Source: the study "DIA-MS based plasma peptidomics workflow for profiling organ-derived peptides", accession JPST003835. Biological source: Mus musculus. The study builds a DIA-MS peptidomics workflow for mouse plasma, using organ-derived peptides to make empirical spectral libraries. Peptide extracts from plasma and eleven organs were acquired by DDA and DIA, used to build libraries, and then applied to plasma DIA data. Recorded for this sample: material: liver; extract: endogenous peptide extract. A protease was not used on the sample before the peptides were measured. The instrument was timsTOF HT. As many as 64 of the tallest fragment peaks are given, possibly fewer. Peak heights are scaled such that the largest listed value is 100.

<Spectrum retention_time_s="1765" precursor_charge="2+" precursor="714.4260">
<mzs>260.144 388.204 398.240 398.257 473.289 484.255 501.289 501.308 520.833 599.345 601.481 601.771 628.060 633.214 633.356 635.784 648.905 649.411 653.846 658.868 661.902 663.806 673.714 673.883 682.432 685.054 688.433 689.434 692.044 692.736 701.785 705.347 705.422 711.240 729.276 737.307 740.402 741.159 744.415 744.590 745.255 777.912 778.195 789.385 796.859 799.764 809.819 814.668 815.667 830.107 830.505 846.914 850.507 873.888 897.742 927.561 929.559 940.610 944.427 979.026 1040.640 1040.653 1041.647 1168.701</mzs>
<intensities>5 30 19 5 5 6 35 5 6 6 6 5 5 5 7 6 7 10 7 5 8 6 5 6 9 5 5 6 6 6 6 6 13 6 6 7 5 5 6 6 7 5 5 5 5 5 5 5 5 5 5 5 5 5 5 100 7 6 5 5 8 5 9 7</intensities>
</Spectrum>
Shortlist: {"MKQLPAATVRLLS": "99%"}
Mass error: +3.1 ppm | Intensity explained: 49% | Bonds covered: 7 of 12 | Species: Mus musculus
Identified fragments: 688.43 (y6); 830.51 (y8); 927.56 (y9); 1040.64 (y10); 520.83 (y10++); 1168.70 (y11); 648.91 (y12++); 260.14 (b2); 388.20 (b3); 501.29 (b4); 740.40 (b7); 661.90 (b12++); 484.26 (b4-NH3); 473.29 (a4); 705.42 (p-H2O++); 649.41 (y12++ 13C); 1041.65 (y10 13C)